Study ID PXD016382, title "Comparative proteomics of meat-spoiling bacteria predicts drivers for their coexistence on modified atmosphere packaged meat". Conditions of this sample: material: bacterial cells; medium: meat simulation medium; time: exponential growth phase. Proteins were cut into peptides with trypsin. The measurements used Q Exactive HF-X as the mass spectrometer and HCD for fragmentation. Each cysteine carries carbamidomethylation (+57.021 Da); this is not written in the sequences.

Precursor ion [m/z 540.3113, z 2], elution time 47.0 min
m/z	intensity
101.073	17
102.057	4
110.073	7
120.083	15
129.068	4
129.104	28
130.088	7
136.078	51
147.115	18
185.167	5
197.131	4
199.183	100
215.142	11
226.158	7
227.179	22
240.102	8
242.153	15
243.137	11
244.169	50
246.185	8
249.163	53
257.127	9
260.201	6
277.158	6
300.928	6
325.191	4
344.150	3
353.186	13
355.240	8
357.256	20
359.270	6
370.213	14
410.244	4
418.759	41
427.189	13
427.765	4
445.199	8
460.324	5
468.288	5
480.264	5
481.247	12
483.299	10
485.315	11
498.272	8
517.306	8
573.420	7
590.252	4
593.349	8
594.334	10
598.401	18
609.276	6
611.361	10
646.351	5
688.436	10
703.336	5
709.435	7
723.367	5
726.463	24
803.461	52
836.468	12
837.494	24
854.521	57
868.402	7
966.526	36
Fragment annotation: 147.115 y_1+ +K; 246.185 y_2+ +V; 359.270 y_3+ +I; 460.324 y_4+ +T; 688.436 y_6+ +DL; 803.461 y_7+ +D; 966.526 y_8+ +Y; 277.158 b_2+ +IY; 129.104 y_1-H2O+; 130.088 y_1-NH3+; 703.336 b_6-H2O+; 249.163 a_2+; 344.150 internal DDL; 445.199 internal DDLT; 136.078 Y immonium
Candidate: IYDDLTIVK
Estimated confidence: 99%
Modifications: none
Share of listed intensity explained: 30%
Cleavages seen: 7 of 8
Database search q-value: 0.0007
Source protein: HAD family phosphatase (CKN69_11885, A0A2R8A176)
Residues the ladder does not order: D4-L5
Looks chimeric with: LIQQLQLPK (2+, m/z 540.85): 227.179 b_2+; 244.169 y_2+; 355.240 b_3+; 357.256 y_3+; 483.299 b_4+; 485.315 y_4+; 598.401 y_5+; 726.463 y_6+; 854.521 y_7+